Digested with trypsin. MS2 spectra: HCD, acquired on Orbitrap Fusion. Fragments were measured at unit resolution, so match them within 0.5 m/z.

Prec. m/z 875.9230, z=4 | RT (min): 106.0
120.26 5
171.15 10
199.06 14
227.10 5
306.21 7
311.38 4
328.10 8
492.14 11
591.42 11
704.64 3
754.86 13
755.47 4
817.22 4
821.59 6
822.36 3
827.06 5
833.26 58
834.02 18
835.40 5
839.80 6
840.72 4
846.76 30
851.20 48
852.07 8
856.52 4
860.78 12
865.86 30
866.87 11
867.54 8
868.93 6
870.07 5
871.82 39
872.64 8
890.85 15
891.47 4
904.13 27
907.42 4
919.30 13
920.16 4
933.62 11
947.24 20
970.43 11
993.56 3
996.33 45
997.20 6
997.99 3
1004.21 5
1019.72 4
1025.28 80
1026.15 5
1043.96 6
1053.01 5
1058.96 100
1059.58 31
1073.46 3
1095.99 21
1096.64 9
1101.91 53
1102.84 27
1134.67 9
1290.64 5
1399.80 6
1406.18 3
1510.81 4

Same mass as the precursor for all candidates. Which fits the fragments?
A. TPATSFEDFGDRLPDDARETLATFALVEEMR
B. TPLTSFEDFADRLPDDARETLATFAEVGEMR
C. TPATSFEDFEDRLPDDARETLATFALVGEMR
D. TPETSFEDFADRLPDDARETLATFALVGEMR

D: TPETSFEDFADRLPDDARETLATFALVGEMR.

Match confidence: 0.98
Marked peaks: 171.15 a2, 199.06 b2, 306.21 y2, 328.10 b3, 492.14 y4, 591.42 y5, 755.47 b13^2, 833.26 y15^2, 865.86 y23^3, 871.82 parent-H2O^4, 890.85 y16^2, 907.42 b8, 919.30 b16^2, 996.33 y18^2, 1025.28 y27^3, 1043.96 y19-H2O^2, 1053.01 y19^2, 1058.96 y28^3, 1101.91 y29^3